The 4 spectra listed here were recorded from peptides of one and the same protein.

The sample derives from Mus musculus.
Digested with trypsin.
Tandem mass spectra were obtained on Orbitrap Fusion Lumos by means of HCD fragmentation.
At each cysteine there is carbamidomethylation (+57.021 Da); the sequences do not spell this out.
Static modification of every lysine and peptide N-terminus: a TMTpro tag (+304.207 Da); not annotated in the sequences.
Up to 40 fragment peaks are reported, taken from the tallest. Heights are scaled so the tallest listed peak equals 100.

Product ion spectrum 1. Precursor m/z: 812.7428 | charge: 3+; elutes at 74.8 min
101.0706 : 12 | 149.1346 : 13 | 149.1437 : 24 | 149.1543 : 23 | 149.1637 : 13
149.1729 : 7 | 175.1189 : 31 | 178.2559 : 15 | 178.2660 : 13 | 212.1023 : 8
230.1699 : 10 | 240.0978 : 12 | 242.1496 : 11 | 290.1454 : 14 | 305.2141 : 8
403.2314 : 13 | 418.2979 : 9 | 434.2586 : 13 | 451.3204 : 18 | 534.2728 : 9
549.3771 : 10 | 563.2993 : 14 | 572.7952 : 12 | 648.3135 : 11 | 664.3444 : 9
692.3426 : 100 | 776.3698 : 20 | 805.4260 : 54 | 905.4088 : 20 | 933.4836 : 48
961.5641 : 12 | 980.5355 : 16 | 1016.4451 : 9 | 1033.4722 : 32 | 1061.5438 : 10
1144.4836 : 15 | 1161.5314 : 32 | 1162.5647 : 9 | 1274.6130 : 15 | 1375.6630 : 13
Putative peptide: EEELQQTLQQEQNMLDR
Confidence: 0.99
What each peak is:
101.0706 : 12 <Q immonium> | 149.1346 : 13 <n/a> | 149.1437 : 24 <n/a> | 149.1543 : 23 <n/a> | 149.1637 : 13 <n/a>
149.1729 : 7 <n/a> | 175.1189 : 31 <y1> | 178.2559 : 15 <n/a> | 178.2660 : 13 <n/a> | 212.1023 : 8 <n/a>
230.1699 : 10 <n/a> | 240.0978 : 12 <n/a> | 242.1496 : 11 <internal LQ> | 290.1454 : 14 <y2> | 305.2141 : 8 <tag ion>
403.2314 : 13 <y3> | 418.2979 : 9 <n/a> | 434.2586 : 13 <b1> | 451.3204 : 18 <n/a> | 534.2728 : 9 <y4>
549.3771 : 10 <n/a> | 563.2993 : 14 <b2> | 572.7952 : 12 <n/a> | 648.3135 : 11 <y5> | 664.3444 : 9 <a3>
692.3426 : 100 <b3> | 776.3698 : 20 <y6> | 805.4260 : 54 <b4> | 905.4088 : 20 <y7> | 933.4836 : 48 <b5>
961.5641 : 12 <n/a> | 980.5355 : 16 <n/a> | 1016.4451 : 9 <y8-NH3> | 1033.4722 : 32 <y8> | 1061.5438 : 10 <b6>
1144.4836 : 15 <n/a> | 1161.5314 : 32 <y9> | 1162.5647 : 9 <n/a> | 1274.6130 : 15 <y10> | 1375.6630 : 13 <y11>

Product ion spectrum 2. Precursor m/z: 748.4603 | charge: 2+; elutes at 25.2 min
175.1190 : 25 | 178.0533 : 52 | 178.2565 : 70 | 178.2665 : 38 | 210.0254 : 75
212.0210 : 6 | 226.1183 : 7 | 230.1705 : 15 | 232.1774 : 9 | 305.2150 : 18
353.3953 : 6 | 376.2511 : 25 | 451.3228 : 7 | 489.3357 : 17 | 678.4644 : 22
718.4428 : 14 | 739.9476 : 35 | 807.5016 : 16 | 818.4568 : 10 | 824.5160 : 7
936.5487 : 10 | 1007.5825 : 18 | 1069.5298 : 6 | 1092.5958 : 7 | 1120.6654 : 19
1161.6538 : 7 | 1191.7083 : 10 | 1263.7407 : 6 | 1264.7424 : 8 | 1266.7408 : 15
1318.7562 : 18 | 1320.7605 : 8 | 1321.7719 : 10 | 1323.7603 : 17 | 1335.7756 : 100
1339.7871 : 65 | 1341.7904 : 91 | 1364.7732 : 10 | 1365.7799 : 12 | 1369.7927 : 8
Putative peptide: ALAEEAKR
Confidence: 0.99
What each peak is:
175.1190 : 25 <y1> | 178.0533 : 52 <n/a> | 178.2565 : 70 <n/a> | 178.2665 : 38 <n/a> | 210.0254 : 75 <n/a>
212.0210 : 6 <n/a> | 226.1183 : 7 <n/a> | 230.1705 : 15 <n/a> | 232.1774 : 9 <n/a> | 305.2150 : 18 <tag ion>
353.3953 : 6 <n/a> | 376.2511 : 25 <b1> | 451.3228 : 7 <n/a> | 489.3357 : 17 <b2> | 678.4644 : 22 <y3>
718.4428 : 14 <n/a> | 739.9476 : 35 <p-NH3^2> | 807.5016 : 16 <y4> | 818.4568 : 10 <b5> | 824.5160 : 7 <n/a>
936.5487 : 10 <y5> | 1007.5825 : 18 <y6> | 1069.5298 : 6 <n/a> | 1092.5958 : 7 <n/a> | 1120.6654 : 19 <y7>
1161.6538 : 7 <n/a> | 1191.7083 : 10 <n/a> | 1263.7407 : 6 <n/a> | 1264.7424 : 8 <n/a> | 1266.7408 : 15 <n/a>
1318.7562 : 18 <n/a> | 1320.7605 : 8 <n/a> | 1321.7719 : 10 <n/a> | 1323.7603 : 17 <n/a> | 1335.7756 : 100 <n/a>
1339.7871 : 65 <n/a> | 1341.7904 : 91 <n/a> | 1364.7732 : 10 <n/a> | 1365.7799 : 12 <n/a> | 1369.7927 : 8 <n/a>

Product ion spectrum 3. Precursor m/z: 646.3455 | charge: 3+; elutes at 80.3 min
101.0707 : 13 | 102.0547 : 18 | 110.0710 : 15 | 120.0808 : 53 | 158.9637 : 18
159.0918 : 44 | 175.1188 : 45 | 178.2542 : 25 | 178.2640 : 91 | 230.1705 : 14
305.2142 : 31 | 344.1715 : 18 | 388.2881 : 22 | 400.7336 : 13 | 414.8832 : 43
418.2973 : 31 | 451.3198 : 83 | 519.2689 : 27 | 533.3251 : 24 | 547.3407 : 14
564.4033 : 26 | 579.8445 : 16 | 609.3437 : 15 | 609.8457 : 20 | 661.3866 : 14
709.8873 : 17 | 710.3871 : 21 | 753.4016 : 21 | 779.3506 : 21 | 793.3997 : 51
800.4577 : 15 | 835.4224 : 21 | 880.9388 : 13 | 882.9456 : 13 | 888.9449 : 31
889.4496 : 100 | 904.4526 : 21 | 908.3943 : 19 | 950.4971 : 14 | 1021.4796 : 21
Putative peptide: NLREVLEMESAWR
Confidence: 0.98
What each peak is:
101.0707 : 13 <n/a> | 102.0547 : 18 <E immonium> | 110.0710 : 15 <n/a> | 120.0808 : 53 <n/a> | 158.9637 : 18 <n/a>
159.0918 : 44 <W immonium> | 175.1188 : 45 <y1> | 178.2542 : 25 <n/a> | 178.2640 : 91 <n/a> | 230.1705 : 14 <n/a>
305.2142 : 31 <tag ion> | 344.1715 : 18 <y2-NH3> | 388.2881 : 22 <n/a> | 400.7336 : 13 <b4-NH3^2> | 414.8832 : 43 <n/a>
418.2973 : 31 <n/a> | 451.3198 : 83 <n/a> | 519.2689 : 27 <y4> | 533.3251 : 24 <n/a> | 547.3407 : 14 <n/a>
564.4033 : 26 <n/a> | 579.8445 : 16 <b7^2> | 609.3437 : 15 <n/a> | 609.8457 : 20 <n/a> | 661.3866 : 14 <n/a>
709.8873 : 17 <b9^2> | 710.3871 : 21 <b9^2 13C> | 753.4016 : 21 <b10^2> | 779.3506 : 21 <y6> | 793.3997 : 51 <n/a>
800.4577 : 15 <b4-NH3> | 835.4224 : 21 <n/a> | 880.9388 : 13 <n/a> | 882.9456 : 13 <n/a> | 888.9449 : 31 <n/a>
889.4496 : 100 <n/a> | 904.4526 : 21 <n/a> | 908.3943 : 19 <y7> | 950.4971 : 14 <n/a> | 1021.4796 : 21 <y8>

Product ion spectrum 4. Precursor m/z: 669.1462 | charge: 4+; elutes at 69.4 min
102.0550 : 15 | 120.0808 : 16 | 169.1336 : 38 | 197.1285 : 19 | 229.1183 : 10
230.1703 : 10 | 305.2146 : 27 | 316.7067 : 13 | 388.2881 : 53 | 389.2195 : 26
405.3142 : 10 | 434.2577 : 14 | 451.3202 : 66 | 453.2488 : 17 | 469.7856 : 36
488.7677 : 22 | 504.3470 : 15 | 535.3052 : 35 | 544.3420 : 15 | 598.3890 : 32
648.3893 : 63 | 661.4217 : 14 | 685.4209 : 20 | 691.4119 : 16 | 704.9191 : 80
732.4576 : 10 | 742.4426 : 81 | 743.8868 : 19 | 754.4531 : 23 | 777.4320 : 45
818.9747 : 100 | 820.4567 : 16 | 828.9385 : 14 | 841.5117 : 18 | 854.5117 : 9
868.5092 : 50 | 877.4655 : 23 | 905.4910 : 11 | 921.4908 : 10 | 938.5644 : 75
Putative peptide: ETLEQAKVEVPVGSFK
Confidence: 0.99
What each peak is:
102.0550 : 15 <E immonium> | 120.0808 : 16 <F immonium> | 169.1336 : 38 <internal VP-CO> | 197.1285 : 19 <internal VP> | 229.1183 : 10 <internal VE>
230.1703 : 10 <n/a> | 305.2146 : 27 <tag ion> | 316.7067 : 13 <n/a> | 388.2881 : 53 <n/a> | 389.2195 : 26 <n/a>
405.3142 : 10 <n/a> | 434.2577 : 14 <b1> | 451.3202 : 66 <y1> | 453.2488 : 17 <n/a> | 469.7856 : 36 <y6^2>
488.7677 : 22 <n/a> | 504.3470 : 15 <internal AK> | 535.3052 : 35 <b2> | 544.3420 : 15 <n/a> | 598.3890 : 32 <y2>
648.3893 : 63 <b3> | 661.4217 : 14 <internal KVE> | 685.4209 : 20 <y3> | 691.4119 : 16 <n/a> | 704.9191 : 80 <b7^2>
732.4576 : 10 <internal AKVE> | 742.4426 : 81 <y4> | 743.8868 : 19 <n/a> | 754.4531 : 23 <b8^2> | 777.4320 : 45 <b4>
818.9747 : 100 <b9^2> | 820.4567 : 16 <n/a> | 828.9385 : 14 <n/a> | 841.5117 : 18 <y5> | 854.5117 : 9 <n/a>
868.5092 : 50 <b10^2> | 877.4655 : 23 <n/a> | 905.4910 : 11 <b5> | 921.4908 : 10 <n/a> | 938.5644 : 75 <y6>

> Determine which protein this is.
Plectin (Plec, Q9QXS1).